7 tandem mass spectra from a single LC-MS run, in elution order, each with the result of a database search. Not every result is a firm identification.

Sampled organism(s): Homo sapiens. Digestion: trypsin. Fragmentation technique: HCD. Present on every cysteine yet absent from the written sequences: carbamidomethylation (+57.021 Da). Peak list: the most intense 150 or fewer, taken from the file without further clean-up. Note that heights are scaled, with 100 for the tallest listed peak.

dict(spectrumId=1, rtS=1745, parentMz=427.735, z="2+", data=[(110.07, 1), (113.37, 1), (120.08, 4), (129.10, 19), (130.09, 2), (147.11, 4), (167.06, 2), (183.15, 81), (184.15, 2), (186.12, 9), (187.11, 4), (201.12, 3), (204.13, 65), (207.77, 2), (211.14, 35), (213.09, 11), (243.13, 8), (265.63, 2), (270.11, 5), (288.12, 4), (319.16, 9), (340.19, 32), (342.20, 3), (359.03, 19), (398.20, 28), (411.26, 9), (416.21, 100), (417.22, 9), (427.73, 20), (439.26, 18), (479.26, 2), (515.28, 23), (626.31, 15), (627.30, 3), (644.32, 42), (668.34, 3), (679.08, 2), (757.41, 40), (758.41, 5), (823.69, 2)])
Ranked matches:
1) PLEVPDGK, 99%
Intensity explained: 93%
Fragment matches: 129.10 = y1-H2O | 130.09 = y1-NH3 | 147.11 = y1 | 183.15 = a2 | 184.15 = a2+i | 186.12 = y2-H2O | 187.11 = y2-NH3 | 204.13 = y2 | 211.14 = b2 | 213.09 = PD internal | 243.13 = LE internal | 270.11 = PDG internal | 319.16 = y3 | 340.19 = b3 | 342.20 = LEV internal | 398.20 = y4-H2O | 411.26 = a4 | 416.21 = y4 | 417.22 = y4+i | 427.73 = prec^2 | 439.26 = b4 | 515.28 = y5 | 626.31 = y6-H2O | 627.30 = y6-NH3 | 644.32 = y6 | 757.41 = y7 | 758.41 = y7+i

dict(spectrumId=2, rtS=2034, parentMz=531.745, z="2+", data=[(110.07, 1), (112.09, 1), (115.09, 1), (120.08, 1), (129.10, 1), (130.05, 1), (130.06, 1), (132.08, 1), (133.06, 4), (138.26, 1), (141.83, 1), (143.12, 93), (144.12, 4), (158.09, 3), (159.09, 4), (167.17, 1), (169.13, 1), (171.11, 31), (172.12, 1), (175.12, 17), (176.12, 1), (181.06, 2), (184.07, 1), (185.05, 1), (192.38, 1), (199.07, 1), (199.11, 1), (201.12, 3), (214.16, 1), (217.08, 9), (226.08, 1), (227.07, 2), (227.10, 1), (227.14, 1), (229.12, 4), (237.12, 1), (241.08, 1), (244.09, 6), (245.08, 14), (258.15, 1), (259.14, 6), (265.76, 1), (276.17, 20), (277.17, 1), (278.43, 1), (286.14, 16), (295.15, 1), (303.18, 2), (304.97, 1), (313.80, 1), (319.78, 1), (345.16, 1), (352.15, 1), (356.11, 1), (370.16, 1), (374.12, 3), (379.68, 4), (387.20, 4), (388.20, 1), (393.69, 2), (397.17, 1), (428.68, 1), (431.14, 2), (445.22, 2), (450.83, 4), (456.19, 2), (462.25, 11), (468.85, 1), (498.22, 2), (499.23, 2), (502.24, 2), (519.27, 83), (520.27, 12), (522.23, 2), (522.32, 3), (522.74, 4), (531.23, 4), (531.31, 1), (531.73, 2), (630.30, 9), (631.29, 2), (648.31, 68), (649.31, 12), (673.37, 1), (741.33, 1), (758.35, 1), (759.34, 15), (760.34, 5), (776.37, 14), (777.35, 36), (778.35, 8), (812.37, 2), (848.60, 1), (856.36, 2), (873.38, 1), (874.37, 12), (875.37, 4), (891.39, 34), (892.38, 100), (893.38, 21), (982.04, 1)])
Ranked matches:
1) GLDQ(+0.98)EGWTR, 95%
Intensity explained: 82%
Fragment matches: 112.09 = R-NH3 immonium | 143.12 = a2 | 144.12 = a2+i | 158.09 = y1-NH3 | 159.09 = W immonium | 171.11 = b2 | 172.12 = b2+i | 175.12 = y1 | 176.12 = y1+i | 201.12 = LD-CO internal | 217.08 = DQ(+0.98)-CO internal | 229.12 = LD internal | 245.08 = DQ(+0.98) internal | 258.15 = y2-H2O | 259.14 = y2-NH3 | 276.17 = y2 | 277.17 = y2+i | 286.14 = b3 | 345.16 = GWT internal | 356.11 = DQ(+0.98)E-H2O internal | 374.12 = DQ(+0.98)E internal | 397.17 = b4-H2O | 431.14 = DQ(+0.98)EG internal | 445.22 = y3-NH3 | 462.25 = y3 | 502.24 = y4-NH3 | 519.27 = y4 | 520.27 = y4+i | 522.74 = prec-H2O^2 | 630.30 = y5-H2O | 648.31 = y5 | 649.31 = y5+i | 759.34 = y6-H2O | 760.34 = y6-H2O+i | 777.35 = y6 | 778.35 = y6+i | 874.37 = y7-H2O | 875.37 = y7-H2O+i | 892.38 = y7 | 893.38 = y7+i

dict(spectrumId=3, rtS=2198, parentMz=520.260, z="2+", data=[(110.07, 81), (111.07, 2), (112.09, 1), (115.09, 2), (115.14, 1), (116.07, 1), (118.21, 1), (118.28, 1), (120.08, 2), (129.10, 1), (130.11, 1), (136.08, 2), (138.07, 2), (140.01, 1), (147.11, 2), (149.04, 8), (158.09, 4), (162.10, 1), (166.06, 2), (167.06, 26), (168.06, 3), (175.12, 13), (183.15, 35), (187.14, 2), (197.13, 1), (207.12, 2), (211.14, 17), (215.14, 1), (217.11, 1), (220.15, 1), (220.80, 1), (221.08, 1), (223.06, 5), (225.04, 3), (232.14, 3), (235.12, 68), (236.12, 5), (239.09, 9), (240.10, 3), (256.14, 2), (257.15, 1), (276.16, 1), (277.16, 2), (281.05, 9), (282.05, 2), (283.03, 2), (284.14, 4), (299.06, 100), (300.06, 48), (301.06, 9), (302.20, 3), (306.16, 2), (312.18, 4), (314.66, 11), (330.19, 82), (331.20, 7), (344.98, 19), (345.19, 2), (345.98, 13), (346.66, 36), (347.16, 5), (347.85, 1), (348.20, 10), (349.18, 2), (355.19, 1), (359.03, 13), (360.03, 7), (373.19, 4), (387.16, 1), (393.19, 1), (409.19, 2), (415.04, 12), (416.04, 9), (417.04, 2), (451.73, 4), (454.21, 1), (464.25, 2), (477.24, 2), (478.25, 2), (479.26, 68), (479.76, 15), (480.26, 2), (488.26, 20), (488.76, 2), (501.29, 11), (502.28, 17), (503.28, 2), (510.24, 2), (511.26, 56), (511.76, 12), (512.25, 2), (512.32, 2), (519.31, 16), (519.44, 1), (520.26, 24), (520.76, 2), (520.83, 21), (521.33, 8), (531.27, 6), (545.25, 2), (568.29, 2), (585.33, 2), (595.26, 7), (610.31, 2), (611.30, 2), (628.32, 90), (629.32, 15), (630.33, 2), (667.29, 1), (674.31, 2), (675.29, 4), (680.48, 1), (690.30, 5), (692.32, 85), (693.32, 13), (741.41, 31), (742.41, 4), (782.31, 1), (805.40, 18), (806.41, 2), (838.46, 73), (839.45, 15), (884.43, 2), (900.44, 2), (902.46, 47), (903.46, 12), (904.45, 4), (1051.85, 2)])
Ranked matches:
1) HPLPWSM(+15.99)R, 99%
Intensity explained: 63%
Fragment matches: 110.07 = H immonium | 111.07 = H immonium+i | 112.09 = R-NH3 immonium | 158.09 = y1-NH3 | 175.12 = y1 | 183.15 = PL-CO internal | 207.12 = a2 | 211.14 = PL internal | 217.11 = b2-H2O | 235.12 = b2 | 236.12 = b2+i | 256.14 = PW-CO internal | 284.14 = PW internal | 314.66 = y5-CH4SO^2 | 330.19 = b3-H2O | 331.20 = b3-H2O+i | 345.19 = y3-CH4SO | 346.66 = y5^2 | 347.16 = y5^2+i | 348.20 = b3 | 409.19 = y3 | 451.73 = y7^2 | 488.26 = prec-CH4SO^2 | 488.76 = prec-CH4SO^2+i | 511.26 = prec-H2O^2 | 511.76 = prec-H2O^2+i | 512.25 = prec-H2O^2+2i | 520.26 = prec^2 | 520.76 = prec^2+i | 531.27 = y4-CH4SO | 595.26 = y4 | 628.32 = y5-CH4SO | 629.32 = y5-CH4SO+i | 630.33 = y5-CH4SO+2i | 674.31 = y5-H2O | 675.29 = y5-NH3 | 692.32 = y5 | 693.32 = y5+i | 741.41 = y6-CH4SO | 742.41 = y6-CH4SO+i | 805.40 = y6 | 806.41 = y6+i | 838.46 = y7-CH4SO | 839.45 = y7-CH4SO+i | 902.46 = y7 | 903.46 = y7+i

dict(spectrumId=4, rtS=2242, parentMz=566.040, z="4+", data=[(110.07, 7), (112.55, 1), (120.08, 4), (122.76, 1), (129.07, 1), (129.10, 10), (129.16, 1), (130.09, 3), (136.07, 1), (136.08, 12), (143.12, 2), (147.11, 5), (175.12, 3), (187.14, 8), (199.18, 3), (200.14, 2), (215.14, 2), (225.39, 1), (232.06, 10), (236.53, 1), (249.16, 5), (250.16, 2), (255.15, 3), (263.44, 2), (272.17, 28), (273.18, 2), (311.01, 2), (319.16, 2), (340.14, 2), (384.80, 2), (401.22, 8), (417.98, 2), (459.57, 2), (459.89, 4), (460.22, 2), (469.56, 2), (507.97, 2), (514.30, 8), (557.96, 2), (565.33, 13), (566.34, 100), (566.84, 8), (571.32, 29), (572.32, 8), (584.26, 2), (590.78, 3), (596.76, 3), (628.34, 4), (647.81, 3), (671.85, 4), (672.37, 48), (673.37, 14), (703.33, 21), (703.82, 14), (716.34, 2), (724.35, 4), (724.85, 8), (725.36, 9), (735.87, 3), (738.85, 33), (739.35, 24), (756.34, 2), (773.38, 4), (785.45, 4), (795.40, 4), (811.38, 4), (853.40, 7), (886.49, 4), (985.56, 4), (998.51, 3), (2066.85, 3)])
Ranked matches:
1) KVHFDTQ(+0.98)EHGPQAITGLEPR, 85%
2) KVHFDTQEHGPQ(+0.98)AITGLEPR, 5%
These differ only in where the modification sits.
Intensity explained: 49%
Fragment matches for the first candidate: 110.07 = H immonium | 120.08 = F immonium | 175.12 = y1 | 187.14 = IT-CO internal | 215.14 = IT internal | 255.15 = y2-NH3 | 272.17 = y2 | 401.22 = y3 | 514.30 = y4 | 571.32 = y5 | 572.32 = y5+i | 590.78 = b10^2 | 672.37 = y6 | 673.37 = y6+i | 703.33 = b12^2 | 703.82 = b12^2+i | 738.85 = b13^2 | 739.35 = b13^2+i | 785.45 = y7 | 795.40 = b14^2

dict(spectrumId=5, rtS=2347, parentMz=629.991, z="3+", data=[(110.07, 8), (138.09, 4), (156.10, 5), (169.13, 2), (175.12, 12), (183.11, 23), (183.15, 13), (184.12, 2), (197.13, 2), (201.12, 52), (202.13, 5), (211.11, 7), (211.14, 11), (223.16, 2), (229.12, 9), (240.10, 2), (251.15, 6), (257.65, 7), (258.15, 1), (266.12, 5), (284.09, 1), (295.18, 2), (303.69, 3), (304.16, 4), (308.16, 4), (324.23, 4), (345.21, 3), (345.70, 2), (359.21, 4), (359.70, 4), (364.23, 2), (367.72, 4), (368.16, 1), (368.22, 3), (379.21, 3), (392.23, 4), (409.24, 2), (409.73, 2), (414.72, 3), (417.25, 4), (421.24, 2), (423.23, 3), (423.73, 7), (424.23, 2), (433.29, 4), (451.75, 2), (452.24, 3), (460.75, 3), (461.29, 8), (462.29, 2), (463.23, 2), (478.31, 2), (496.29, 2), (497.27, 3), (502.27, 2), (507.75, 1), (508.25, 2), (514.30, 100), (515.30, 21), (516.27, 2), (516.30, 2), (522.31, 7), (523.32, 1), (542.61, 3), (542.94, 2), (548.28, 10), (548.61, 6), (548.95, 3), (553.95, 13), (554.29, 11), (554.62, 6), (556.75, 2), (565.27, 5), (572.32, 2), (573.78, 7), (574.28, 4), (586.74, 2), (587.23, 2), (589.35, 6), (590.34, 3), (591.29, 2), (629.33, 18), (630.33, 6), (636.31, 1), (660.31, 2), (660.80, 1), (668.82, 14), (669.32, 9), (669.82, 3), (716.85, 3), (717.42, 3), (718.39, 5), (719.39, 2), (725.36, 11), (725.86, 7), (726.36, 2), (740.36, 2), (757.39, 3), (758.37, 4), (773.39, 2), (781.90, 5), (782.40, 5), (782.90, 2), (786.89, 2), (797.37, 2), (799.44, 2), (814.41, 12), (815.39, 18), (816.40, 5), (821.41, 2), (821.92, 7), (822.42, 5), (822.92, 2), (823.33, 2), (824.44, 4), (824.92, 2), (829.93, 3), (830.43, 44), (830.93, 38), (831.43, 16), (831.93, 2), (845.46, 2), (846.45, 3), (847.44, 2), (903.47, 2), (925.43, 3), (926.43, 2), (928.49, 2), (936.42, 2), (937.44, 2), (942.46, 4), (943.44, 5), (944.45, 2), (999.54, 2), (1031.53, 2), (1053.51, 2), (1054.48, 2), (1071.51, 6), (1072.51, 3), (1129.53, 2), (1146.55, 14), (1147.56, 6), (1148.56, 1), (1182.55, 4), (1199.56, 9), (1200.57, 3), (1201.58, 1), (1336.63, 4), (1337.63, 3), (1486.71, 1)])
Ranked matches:
1) EVPLLHQQQ(+0.98)GQDPLER, 45%
2) EVPLLHQQ(+0.98)QGQDPLER, 30%
3) EVPLLHQQQGQ(+0.98)DPLER, 20%
These differ only in where the modification sits.
Fragment matches for the first candidate: 110.07 = H immonium | 169.13 = VP-CO internal | 175.12 = y1 | 183.15 = PL-CO internal | 197.13 = VP internal | 201.12 = a2 | 202.13 = a2+i | 211.11 = b2-H2O | 211.14 = PL internal | 223.16 = LH-CO internal | 229.12 = b2 | 251.15 = LH internal | 257.65 = y4^2 | 258.15 = y4^2+i | 266.12 = HQ internal | 304.16 = y2 | 308.16 = b3-H2O | 324.23 = PLL internal | 364.23 = LLH internal | 379.21 = LHQ internal | 409.24 = b7^2 | 417.25 = y3 | 421.24 = b4-H2O | 461.29 = PLLH internal | 462.29 = PLLH internal+i | 463.23 = y8-H2O^2 | 496.29 = y4-H2O | 497.27 = y4-NH3 | 514.30 = y4 | 515.30 = y4+i | 516.30 = y4+2i | 553.95 = y14^3 | 554.29 = y14^3+i | 554.62 = y14^3+2i | 589.35 = PLLHQ internal | 590.34 = PLLHQ internal+i | 591.29 = y10-H2O^2 | 660.31 = y11-NH3^2 | 660.80 = y11-NH3^2+i | 668.82 = y11^2 | 669.32 = y11^2+i | 669.82 = y11^2+2i | 716.85 = y12-NH3^2 | 725.36 = y12^2 | 725.86 = y12^2+i | 726.36 = y12^2+2i | 740.36 = y6-NH3 | 757.39 = y6 | 773.39 = y13-NH3^2 | 781.90 = y13^2 | 782.40 = y13^2+i | 782.90 = y13^2+2i | 797.37 = y7-NH3 | 799.44 = b7-H2O | 814.41 = y7 | 821.41 = y14-H2O^2 | 821.92 = y14-NH3^2 | 822.42 = y14-NH3^2+i | 822.92 = y14-NH3^2+2i | 830.43 = y14^2 | 830.93 = y14^2+i | 831.43 = y14^2+2i | 831.93 = y14^2+3i | 925.43 = y8-H2O | 926.43 = y8-H2O+i | 928.49 = b8-NH3 | 943.44 = y8 | 944.45 = y8+i | 1054.48 = y9-NH3 | 1071.51 = y9 | 1182.55 = y10-NH3 | 1199.56 = y10 | 1200.57 = y10+i | 1201.58 = y10+2i | 1336.63 = y11 | 1337.63 = y11+i

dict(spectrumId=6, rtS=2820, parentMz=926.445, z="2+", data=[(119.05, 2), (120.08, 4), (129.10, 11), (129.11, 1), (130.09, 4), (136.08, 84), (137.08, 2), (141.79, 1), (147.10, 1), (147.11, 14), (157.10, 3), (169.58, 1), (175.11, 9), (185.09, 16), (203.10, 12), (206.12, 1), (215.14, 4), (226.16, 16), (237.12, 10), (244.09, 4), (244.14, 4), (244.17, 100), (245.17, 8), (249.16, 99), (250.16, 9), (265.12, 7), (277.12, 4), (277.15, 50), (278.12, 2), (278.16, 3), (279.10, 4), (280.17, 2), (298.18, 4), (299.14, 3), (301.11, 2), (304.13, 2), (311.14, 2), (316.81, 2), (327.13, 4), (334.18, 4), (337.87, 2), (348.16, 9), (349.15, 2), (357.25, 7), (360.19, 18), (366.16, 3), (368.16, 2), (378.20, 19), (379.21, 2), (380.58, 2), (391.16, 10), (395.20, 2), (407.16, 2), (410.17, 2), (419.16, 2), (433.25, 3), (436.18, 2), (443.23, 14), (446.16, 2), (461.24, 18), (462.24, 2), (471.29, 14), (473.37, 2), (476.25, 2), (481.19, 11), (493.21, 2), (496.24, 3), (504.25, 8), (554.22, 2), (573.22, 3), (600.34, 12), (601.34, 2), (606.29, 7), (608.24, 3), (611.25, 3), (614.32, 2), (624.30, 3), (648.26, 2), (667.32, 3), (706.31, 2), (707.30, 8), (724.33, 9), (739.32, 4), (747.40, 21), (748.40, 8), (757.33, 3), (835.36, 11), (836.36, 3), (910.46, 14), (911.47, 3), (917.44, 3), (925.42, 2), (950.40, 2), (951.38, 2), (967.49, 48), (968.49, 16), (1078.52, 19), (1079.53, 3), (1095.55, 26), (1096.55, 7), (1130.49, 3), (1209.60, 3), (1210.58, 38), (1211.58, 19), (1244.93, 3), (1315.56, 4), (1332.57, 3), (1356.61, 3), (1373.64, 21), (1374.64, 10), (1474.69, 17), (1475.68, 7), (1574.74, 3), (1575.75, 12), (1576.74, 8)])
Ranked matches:
1) YLTTYN(+0.98)QGYFENIPK, 99%
Intensity explained: 84%
Fragment matches: 120.08 = F immonium | 129.10 = y1-H2O | 130.09 = y1-NH3 | 136.08 = Y immonium | 137.08 = Y immonium+i | 147.11 = y1 | 175.11 = TT-CO internal | 185.09 = TT-H2O internal | 203.10 = TT internal | 215.14 = LT internal | 226.16 = y2-H2O | 237.12 = TY-CO internal | 244.09 = N(+0.98)Q internal | 244.17 = y2 | 245.17 = y2+i | 249.16 = a2 | 250.16 = a2+i | 265.12 = TY internal | 277.15 = b2 | 278.16 = b2+i | 279.10 = YN(+0.98) internal | 301.11 = N(+0.98)QG internal | 348.16 = TTY-H2O internal | 349.15 = QGY internal | 357.25 = y3 | 360.19 = b3-H2O | 366.16 = TTY internal | 368.16 = GYF internal | 378.20 = b3 | 379.21 = b3+i | 391.16 = FEN internal | 407.16 = YN(+0.98)Q internal | 461.24 = b4-H2O | 462.24 = b4-H2O+i | 471.29 = y4 | 481.19 = TTYN(+0.98) internal | 504.25 = FENI internal | 600.34 = y5 | 601.34 = y5+i | 624.30 = b5-H2O | 739.32 = b6-H2O | 747.40 = y6 | 748.40 = y6+i | 757.33 = b6 | 910.46 = y7 | 911.47 = y7+i | 917.44 = prec-H2O^2 | 967.49 = y8 | 968.49 = y8+i | 1078.52 = y9-NH3 | 1079.53 = y9-NH3+i | 1095.55 = y9 | 1210.58 = y10 | 1211.58 = y10+i | 1356.61 = y11-NH3 | 1373.64 = y11 | 1374.64 = y11+i | 1474.69 = y12 | 1475.68 = y12+i | 1575.75 = y13 | 1576.74 = y13+i

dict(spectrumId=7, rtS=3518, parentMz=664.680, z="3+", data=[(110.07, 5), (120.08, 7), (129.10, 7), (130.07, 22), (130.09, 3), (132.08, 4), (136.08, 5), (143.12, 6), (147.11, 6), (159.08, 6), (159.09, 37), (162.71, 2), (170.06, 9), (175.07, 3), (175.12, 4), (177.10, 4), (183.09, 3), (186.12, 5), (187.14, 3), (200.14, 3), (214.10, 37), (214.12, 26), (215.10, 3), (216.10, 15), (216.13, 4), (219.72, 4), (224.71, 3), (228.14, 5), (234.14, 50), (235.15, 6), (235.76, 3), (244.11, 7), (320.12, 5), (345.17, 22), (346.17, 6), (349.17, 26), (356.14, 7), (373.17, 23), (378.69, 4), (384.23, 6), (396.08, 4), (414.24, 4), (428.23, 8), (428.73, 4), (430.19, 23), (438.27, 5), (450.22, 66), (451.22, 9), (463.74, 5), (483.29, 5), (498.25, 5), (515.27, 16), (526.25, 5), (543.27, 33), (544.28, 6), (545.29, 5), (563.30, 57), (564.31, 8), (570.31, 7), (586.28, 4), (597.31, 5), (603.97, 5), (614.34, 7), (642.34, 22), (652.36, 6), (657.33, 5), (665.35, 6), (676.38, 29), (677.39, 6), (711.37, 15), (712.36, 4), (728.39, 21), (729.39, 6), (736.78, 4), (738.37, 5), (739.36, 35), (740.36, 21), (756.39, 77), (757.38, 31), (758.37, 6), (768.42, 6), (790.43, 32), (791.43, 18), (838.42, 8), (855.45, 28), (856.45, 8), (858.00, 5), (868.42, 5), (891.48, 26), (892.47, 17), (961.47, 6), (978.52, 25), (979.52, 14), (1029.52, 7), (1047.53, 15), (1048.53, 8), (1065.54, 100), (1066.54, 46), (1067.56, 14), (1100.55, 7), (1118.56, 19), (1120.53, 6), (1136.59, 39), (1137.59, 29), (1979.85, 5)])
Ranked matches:
1) WWGIVNVASSTNLLTDSK selected as M+1, 90%
Intensity explained: 79%
Fragment matches: 129.10 = y1-H2O | 130.09 = y1-NH3 | 147.11 = y1 | 159.09 = W immonium | 175.07 = SS internal | 186.12 = VN-CO internal | 200.14 = NL-CO internal | 214.12 = VN internal | 216.10 = TN internal | 216.13 = y2-H2O | 228.14 = NL internal | 234.14 = y2 | 235.15 = y2+i | 244.11 = WG internal | 345.17 = a2 | 346.17 = a2+i | 349.17 = y3 | 373.17 = b2 | 384.23 = GIVN internal | 430.19 = b3 | 450.22 = y4 | 451.22 = y4+i | 515.27 = a4 | 543.27 = b4 | 544.28 = b4+i | 545.29 = y5-H2O | 563.30 = y5 | 564.31 = y5+i | 614.34 = a5 | 642.34 = b5 | 676.38 = y6 | 677.39 = y6+i | 728.39 = a6 | 729.39 = a6+i | 738.37 = b6-H2O | 739.36 = b6-NH3 | 740.36 = b6-NH3+i | 756.39 = b6 | 757.38 = b6+i | 790.43 = y7 | 791.43 = y7+i | 838.42 = b7-NH3 | 855.45 = b7 | 856.45 = b7+i | 891.48 = y8 | 961.47 = y9-NH3 | 978.52 = y9 | 979.52 = y9+i | 1047.53 = y10-H2O | 1048.53 = y10-H2O+i | 1065.54 = y10 | 1066.54 = y10+i | 1067.56 = y10+2i | 1100.55 = b10 | 1118.56 = y11-H2O | 1136.59 = y11 | 1137.59 = y11+i